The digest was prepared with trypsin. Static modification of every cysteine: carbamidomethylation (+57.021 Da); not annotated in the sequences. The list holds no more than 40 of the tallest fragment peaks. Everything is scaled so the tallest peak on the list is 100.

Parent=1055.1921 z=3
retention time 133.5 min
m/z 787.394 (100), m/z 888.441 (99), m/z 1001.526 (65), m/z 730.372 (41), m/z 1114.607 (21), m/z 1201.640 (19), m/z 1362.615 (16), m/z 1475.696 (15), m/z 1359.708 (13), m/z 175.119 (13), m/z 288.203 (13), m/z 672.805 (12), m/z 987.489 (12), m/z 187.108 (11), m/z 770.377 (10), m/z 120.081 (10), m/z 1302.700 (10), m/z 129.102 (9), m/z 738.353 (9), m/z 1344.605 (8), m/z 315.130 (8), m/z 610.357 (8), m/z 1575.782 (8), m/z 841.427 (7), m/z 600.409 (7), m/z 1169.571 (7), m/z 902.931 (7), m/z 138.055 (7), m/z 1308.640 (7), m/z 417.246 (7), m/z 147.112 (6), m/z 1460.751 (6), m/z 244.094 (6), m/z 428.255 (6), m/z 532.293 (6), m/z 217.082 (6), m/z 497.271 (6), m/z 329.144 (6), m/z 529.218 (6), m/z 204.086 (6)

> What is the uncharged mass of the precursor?
Multiplying (m/z − 1.00728) by 3 gives a neutral mass of 3162.554 Da.

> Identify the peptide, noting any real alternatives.
VGTGLSLCAQGCSAILDTGTSLITGPSEEIR, near certain, 99%

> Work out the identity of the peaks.
* 787.394 = y7
* 888.441 = y8
* 1001.526 = y9
* 730.372 = y6
* 1114.607 = y10
* 1201.640 = y11
* 1362.615 = b14
* 1475.696 = b15
* 1359.708 = y13
* 175.119 = y1
* 288.203 = y2
* 987.489 = b10
* 1302.700 = y12
* 129.102 = a2
* 1344.605 = b14-H2O
* 610.357 = b7-H2O
* 1575.782 = y15
* 841.427 = b9-H2O
* 417.246 = y3
* 1460.751 = y14
* 428.255 = b5
* 217.082 = internal DT
* 497.271 = b6-H2O

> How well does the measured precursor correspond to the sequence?
The error is +0.2 ppm, given a calculated m/z of 1055.1918.